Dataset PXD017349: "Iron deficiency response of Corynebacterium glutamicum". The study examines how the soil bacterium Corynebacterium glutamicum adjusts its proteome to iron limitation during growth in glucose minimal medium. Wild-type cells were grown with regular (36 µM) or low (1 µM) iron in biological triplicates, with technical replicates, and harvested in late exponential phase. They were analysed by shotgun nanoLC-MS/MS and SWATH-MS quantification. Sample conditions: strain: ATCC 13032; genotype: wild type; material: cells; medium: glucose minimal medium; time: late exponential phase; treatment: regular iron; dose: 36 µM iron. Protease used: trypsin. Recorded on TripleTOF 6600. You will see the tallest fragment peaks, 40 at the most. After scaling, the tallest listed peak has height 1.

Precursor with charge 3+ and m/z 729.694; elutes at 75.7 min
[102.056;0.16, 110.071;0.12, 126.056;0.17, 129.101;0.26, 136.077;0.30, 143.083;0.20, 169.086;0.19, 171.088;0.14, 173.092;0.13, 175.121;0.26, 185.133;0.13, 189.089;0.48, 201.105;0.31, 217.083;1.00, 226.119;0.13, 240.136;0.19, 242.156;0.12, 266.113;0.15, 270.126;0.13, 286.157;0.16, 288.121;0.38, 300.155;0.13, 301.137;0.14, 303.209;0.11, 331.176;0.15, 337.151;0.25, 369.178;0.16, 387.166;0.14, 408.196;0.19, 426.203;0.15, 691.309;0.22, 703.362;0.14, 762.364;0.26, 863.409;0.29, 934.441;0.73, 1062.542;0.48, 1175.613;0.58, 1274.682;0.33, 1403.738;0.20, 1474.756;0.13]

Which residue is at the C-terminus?
R (arginine).

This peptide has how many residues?
Residues: 22.

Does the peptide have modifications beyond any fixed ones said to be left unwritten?
Nope.

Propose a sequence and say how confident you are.
#1 SEAAEGPAAEVLKATAGMVNDR, probability 99%

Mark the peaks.
| m/z | ion |
|---|---|
| 217.083 | b2 |
| 934.441 | y9 |
| 1175.613 | y11 |
| 1062.542 | y10 |
| 189.089 | a2 |
| 288.121 | b3 |
| 1274.682 | y12 |
| 863.409 | y8 |
| 762.364 | y7 |
| 175.121 | y1 |
| 337.151 | y6-H2O++ |
| 691.309 | y6 |
| 143.083 | int. AA |
| 1403.738 | y13 |
| 240.136 | int. PAA |
| 102.056 | imm(E) |
| 369.178 | int. PAAE |
| 387.166 | y3-NH3 |
| 1474.756 | y14 |
| 173.092 | int. AT |
| 300.155 | int. AEV |
| 226.119 | int. GPA |

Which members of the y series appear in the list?
y1, y6, y7, y8, y9, y10, y11, y12, y13 and y14.

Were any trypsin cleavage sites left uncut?
Uncut after K13; total 1.